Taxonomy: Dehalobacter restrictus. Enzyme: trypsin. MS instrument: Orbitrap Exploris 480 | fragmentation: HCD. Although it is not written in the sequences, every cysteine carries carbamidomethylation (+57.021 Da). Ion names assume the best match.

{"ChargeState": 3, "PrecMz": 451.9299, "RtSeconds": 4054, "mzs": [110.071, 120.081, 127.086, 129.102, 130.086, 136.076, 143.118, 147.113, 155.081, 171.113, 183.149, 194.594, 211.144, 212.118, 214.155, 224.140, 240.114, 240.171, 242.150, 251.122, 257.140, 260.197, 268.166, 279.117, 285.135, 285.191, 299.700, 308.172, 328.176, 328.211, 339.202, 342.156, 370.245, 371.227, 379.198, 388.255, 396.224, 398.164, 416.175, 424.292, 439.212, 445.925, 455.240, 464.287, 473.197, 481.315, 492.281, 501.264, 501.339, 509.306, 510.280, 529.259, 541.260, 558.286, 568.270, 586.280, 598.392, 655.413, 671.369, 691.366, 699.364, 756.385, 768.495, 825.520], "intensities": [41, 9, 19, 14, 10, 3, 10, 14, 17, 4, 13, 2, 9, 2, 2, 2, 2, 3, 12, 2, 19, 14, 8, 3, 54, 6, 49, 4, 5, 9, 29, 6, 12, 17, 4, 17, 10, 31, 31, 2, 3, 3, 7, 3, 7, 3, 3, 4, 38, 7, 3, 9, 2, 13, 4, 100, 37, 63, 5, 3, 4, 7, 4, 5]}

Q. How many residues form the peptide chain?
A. The peptide has 12 residues.

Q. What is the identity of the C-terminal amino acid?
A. Lysine, symbol K.

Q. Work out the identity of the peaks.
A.
586.280,b5
655.413,y6
285.135,b2
299.700,y5^2
110.071,immonium H
501.339,y4
598.392,y5
398.164,b3-H2O
416.175,b3
339.202,int. PLQ
257.140,a2
127.086,int. GP-CO
371.227,y3-NH3
388.255,y3
155.081,int. GP
260.197,y2
147.113,y1
129.102,y1-H2O
183.149,int. PL-CO
558.286,a5
242.150,int. LQ
370.245,y3-H2O
143.118,int. IG-CO
396.224,int. GPLQ
130.086,y1-NH3
328.211,y6^2
529.259,b4
211.144,int. PL
120.081,immonium F
268.166,int. LGP
756.385,b7
671.369,a6
825.520,y8
768.495,y7
699.364,b6
171.113,int. IG
501.264,a4
568.270,b5-H2O
279.117,int. FM
445.925,precursor-H2O^3
251.122,int. FM-CO
214.155,int. LQ-CO

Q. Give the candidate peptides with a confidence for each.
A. HFMIGLGPLQLK
Confidence: 0.99

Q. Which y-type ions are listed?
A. y1, y2, y3, y4, y5, y6, y7 and y8.

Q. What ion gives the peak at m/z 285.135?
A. The ion b2 accounts for m/z 285.135: the first 2 residues (HF), charge 1+.

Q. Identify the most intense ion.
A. It is b5 at m/z 586.280: the first 5 residues (HFMIG), charge 1+.